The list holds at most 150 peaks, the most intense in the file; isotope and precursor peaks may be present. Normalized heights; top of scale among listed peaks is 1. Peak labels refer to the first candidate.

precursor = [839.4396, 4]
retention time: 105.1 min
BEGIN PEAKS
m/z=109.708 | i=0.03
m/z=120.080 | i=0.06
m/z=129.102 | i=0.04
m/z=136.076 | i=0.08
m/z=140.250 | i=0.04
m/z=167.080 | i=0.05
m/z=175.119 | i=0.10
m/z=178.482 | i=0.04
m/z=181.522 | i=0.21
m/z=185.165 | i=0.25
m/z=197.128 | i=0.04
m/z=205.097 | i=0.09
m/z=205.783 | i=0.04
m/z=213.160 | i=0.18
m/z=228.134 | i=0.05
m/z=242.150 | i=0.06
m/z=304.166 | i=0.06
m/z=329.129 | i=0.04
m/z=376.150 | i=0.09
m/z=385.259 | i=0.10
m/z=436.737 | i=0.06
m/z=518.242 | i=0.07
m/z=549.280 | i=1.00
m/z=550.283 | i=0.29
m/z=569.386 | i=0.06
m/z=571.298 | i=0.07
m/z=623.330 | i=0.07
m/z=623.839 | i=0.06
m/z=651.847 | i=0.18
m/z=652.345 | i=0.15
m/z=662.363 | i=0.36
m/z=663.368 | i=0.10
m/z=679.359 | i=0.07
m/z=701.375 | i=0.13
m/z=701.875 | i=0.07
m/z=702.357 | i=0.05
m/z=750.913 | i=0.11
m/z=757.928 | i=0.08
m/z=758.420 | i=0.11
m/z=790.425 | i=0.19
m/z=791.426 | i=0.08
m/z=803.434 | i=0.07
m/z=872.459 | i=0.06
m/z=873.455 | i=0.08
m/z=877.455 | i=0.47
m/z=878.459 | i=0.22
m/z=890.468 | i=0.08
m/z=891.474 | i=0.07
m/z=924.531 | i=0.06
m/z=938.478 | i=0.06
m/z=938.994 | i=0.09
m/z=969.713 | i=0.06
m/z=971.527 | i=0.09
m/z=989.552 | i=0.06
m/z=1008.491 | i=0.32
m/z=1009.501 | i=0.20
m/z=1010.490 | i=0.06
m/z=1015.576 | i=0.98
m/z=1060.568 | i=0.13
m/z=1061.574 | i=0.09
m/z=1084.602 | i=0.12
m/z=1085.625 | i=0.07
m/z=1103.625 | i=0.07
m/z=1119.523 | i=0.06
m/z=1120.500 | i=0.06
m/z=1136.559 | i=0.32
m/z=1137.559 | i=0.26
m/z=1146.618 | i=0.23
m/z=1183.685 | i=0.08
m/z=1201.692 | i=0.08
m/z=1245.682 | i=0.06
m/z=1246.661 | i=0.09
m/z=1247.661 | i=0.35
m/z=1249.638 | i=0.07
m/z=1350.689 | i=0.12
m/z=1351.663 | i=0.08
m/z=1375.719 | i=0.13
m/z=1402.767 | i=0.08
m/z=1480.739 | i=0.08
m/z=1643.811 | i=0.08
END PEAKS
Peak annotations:
136.076	Y immonium
175.119	y1
185.165	a2
197.128	int PV
213.160	b2
228.134	int VAG
242.150	int LQ
549.280	y4
550.283	y4 M+1
662.363	y5
663.368	y5 M+1
757.928	b16++
790.425	y6
791.426	y6 M+1
877.455	y7
878.459	y7 M+1
1008.491	y8
1009.501	y8 M+1
1084.602	b11-H2O
1119.523	y9-NH3
1136.559	y9
1137.559	y9 M+1
1183.685	b12-H2O
1201.692	b12
1249.638	y10
1350.689	y11
1351.663	y25-H2O++
What it could be:
- VLPVILHGDASVAGQGVVYETLQMSQLPNYR, 0.90
Modified residues: none
Calculated mass: 3353.7442 Da
Mass error: -4.4 ppm
Intensity explained: 49%
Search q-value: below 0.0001
Source protein: 2-oxoglutarate dehydrogenase, mitochondrial (TGME49_244200, S8F732)
Species: Toxoplasma gondii
Observed mass: 3353.729 Da
Order taken from the database: V1-L2, P3-V12, A13-G16, V17-E20, P28-Y30
Likely also present: GFVQTMPWYALPLR, charge 2, m/z 839.94; its peaks: b2 205.097, b3 304.166, y3 385.259, y8 1015.576, y9 1146.618, y10 1247.661, y11 1375.719

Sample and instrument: In terms of species, the sample is from Toxoplasma gondii ME49. The digesting enzyme was trypsin. Instrument used: Orbitrap Eclipse.